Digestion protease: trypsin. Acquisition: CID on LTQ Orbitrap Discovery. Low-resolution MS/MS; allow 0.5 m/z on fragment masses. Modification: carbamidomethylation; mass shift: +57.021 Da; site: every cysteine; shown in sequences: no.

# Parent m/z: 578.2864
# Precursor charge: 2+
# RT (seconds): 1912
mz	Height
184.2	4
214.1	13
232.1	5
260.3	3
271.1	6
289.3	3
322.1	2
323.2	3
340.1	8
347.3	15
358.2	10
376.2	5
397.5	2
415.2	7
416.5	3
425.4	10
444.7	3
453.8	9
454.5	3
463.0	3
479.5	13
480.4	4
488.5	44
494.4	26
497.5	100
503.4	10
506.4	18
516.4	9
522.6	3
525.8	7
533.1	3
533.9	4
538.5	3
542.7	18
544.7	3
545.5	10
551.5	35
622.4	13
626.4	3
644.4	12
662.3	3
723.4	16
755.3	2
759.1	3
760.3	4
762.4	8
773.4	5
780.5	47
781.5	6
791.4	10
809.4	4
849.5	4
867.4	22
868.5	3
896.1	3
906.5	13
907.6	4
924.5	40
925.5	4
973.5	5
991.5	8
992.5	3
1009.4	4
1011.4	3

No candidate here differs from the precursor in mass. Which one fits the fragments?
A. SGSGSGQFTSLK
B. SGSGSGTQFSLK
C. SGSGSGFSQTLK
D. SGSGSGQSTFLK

B
b and y ion matches: 15 for A, 19 for B, 13 for C and 13 for D.

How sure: very strong, 99%
Fragment matches: {"214.1": "b3-H2O", "232.1": "b3", "260.3": "y2", "271.1": "b4-H2O", "289.3": "b4", "347.3": "y3", "358.2": "b5-H2O", "376.2": "b5", "415.2": "b6-H2O", "425.4": "y8-H2O^2", "453.8": "y9-H2O^2", "494.4": "y4", "497.5": "y10-H2O^2", "506.4": "y10^2", "622.4": "y5", "644.4": "b8-H2O", "662.3": "b8", "723.4": "y6", "780.5": "y7", "781.5": "y7+i", "791.4": "b9-H2O", "809.4": "b9", "849.5": "y8-H2O", "867.4": "y8", "906.5": "y9-H2O", "924.5": "y9", "925.5": "y9+i", "991.5": "b11-H2O", "1009.4": "b11"}